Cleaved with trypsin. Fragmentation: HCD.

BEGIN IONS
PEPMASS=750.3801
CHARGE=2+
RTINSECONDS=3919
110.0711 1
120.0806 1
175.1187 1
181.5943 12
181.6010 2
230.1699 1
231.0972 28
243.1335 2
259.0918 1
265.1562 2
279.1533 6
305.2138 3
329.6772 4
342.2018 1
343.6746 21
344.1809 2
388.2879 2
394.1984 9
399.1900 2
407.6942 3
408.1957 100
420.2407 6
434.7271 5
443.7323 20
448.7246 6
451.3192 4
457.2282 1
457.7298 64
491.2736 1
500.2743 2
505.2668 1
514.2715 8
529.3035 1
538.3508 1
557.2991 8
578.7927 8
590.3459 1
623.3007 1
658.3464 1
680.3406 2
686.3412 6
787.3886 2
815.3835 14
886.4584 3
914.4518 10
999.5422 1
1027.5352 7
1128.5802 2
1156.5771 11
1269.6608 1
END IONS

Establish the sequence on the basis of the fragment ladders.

Since the precursor at m/z 750.3801 has charge 2+, its neutral mass is 1498.746 Da.

b series | from N-terminus | start H+ (1.007):
b1 420.2407: +419.2334 = D with the terminal +304.21
b2 557.2991: +137.0584 = H
b3 686.3412: +129.0421 = E
b4 815.3835: +129.0423 = E
b5 914.4518: +99.0683 = V
b6 1027.5352: +113.0834 = L/I
b7 1156.5771: +129.0419 = E
b8 1269.6608: +113.0837 = L/I
MH+ - H2O - last b ion: 212.08 = a gap, perhaps D + P

Sequence with mass gaps: (tmtpro)-DHEEVLEL[gap 212.08]. Mass does not tell L from I, so L stands for either.

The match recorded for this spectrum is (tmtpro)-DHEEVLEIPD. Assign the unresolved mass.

- PD: calculated 212.080, observed 212.08
Whole peptide: calculated 1498.748 Da, measured 1498.746.

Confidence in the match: 99%
Peak labels: 110.07 = immonium H, 231.10 = y2, 243.13 = int LE, 259.09 = int EE, 305.21 = tag ion, 342.20 = int EVL, 344.18 = y3, 420.24 = b1, 448.72 = b5-18^2, 457.73 = b5^2, 505.27 = b6-18^2, 514.27 = b6^2, 529.30 = a2, 557.30 = b2, 578.79 = b7^2, 658.35 = a3, 686.34 = b3, 787.39 = a4, 815.38 = b4, 886.46 = a5, 914.45 = b5, 999.54 = a6, 1027.54 = b6, 1128.58 = a7, 1156.58 = b7, 1269.66 = b8